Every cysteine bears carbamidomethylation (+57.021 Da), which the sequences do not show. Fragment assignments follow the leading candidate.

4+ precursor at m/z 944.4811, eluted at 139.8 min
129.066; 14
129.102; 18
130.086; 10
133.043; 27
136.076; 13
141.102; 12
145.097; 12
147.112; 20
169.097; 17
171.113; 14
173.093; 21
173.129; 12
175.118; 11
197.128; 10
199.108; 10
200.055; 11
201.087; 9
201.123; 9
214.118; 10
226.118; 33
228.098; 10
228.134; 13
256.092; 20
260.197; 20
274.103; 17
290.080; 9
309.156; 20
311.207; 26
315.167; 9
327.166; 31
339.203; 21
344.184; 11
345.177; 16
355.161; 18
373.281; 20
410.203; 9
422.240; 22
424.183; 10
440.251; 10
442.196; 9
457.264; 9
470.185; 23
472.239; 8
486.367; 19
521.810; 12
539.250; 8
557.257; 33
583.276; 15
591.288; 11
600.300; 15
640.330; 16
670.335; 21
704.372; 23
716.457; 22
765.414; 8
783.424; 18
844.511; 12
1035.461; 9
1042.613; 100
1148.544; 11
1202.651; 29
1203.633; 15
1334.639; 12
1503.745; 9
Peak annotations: 1042.613 is y9 | 226.118 is int. PAG | 557.257 is int. PTQTE | 327.166 is int. PTQ | 1202.651 is y10 | 133.043 is C(cam) immonium | 704.372 is int. PVEHQL | 470.185 is b5-NH3 | 716.457 is y6 | 670.335 is int. PTQTEI | 339.203 is int. QLP | 260.197 is y2 | 147.112 is y1 | 256.092 is b3-H2O | 373.281 is y3 | 309.156 is int. PTQ-H2O | 486.367 is y4 | 355.161 is b4-H2O | 129.102 is y1-H2O | 274.103 is b3 | 583.276 is b6-NH3 | 600.300 is b6 | 136.076 is Y immonium | 521.810 is y9^2 | 844.511 is y7 | 344.184 is int. TEI | 591.288 is int. PVEHQ | 130.086 is y1-NH3 | 440.251 is int. PAGIT | 457.264 is int. TEIL | 315.167 is int. TVN | 472.239 is int. QTEI
Assignment: GN[+0.9840]TVNLSVGYSHPVEHQLPAGITAECPTQTEILLK
Confidence: highly likely
Modifications: deamidation on N2; Elemental formula: C165H264N44O55S; Error: +0.5 ppm; Bonds covered: 10 of 34; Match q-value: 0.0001

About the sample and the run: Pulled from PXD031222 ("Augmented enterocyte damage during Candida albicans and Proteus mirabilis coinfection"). Organisms in this study: Candida albicans and Proteus mirabilis HI4320. Sample conditions: strain: HI4320; medium: KBM cell culture medium; treatment: none (unconditioned medium); time: 5 h. The proteins had been digested by trypsin. Mass spectrometer used: Q Exactive HF.